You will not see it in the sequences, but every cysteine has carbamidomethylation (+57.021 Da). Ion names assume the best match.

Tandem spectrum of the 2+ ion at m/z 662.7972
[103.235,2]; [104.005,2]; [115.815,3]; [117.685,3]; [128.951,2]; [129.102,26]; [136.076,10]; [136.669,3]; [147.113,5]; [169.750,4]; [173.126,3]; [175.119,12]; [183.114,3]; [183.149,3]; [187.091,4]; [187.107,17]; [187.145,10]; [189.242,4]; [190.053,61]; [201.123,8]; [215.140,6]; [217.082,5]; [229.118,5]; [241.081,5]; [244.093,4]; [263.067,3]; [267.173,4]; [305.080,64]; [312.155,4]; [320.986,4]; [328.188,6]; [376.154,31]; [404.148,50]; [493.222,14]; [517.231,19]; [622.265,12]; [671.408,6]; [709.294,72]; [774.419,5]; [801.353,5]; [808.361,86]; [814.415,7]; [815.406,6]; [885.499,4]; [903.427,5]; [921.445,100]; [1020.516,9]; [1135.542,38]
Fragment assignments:
175.12: y1
187.11: int. VS
190.05: b1
217.08: int. SE
241.08: b2-CH4SO
305.08: b2
328.19: int. DVL
376.15: a3
404.15: b3
493.22: y4
517.23: b4
622.27: y5
709.29: y6
808.36: y7
903.43: y8-H2O
921.45: y8
1020.52: y9
1135.54: y10
Sequence: [Acetyl]-M[Oxidation]DVLVSECSAR
Match probability: 99%
Chemical formula: C52H89N15O21S2
Precursor error: -0.0 ppm
Matched intensity: 79%
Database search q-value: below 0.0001
From protein: Arginine--tRNA ligase, cytoplasmic (RARS1, P54136)
Location: 1-11
Protein's organism: Homo sapiens
Residues the ladder does not order: C8-A10

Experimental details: The sample was taken from Homo sapiens. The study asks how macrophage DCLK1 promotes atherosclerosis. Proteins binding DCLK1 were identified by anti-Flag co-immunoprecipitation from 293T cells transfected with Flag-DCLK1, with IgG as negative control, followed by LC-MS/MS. Experimental condition: strain: HEK293T; material: cell lysate immunoprecipitate; genotype: Flag-DCLK1 overexpression; extract: co-immunoprecipitation. Cleaved with trypsin. Acquisition: HCD on Q Exactive Plus.